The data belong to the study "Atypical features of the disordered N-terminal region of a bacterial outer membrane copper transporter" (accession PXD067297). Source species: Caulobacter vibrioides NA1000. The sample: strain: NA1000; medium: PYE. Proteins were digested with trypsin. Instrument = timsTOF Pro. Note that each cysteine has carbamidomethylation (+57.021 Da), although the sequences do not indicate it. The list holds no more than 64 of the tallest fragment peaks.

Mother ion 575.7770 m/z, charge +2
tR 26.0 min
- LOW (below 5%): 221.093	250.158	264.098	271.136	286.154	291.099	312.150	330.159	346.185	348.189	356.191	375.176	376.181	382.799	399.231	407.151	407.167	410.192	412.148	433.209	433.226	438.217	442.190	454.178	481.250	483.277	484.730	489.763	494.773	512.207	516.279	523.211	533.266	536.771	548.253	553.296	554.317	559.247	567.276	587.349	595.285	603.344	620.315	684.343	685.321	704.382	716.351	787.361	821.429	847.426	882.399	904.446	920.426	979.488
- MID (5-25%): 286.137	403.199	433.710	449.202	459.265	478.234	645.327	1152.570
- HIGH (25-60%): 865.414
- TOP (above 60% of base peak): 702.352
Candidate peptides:
#1 GDLYGADLGGGR [99%]
Calculated monoisotopic mass: 1149.5415 Da
Precursor error: -1.7 ppm
Explained intensity: 62%
Protein match: TonB-dependent receptor (CCNA_03096, A0A0H3CC95)
Residues: 537-548
Protein's organism: Caulobacter vibrioides
Order not shown by the fragments: G1-L3, A6-D7, G9-R12
Ions assigned:
ion	m/z
int YG	221.093
b3	286.137
y4	346.185
y9(2+)	433.209
b4	449.202
y5	459.265
b6-H2O	559.247
y7	645.327
y8-H2O	684.343
y8-NH3	685.321
y8	702.352
b8-H2O	787.361
y9	865.414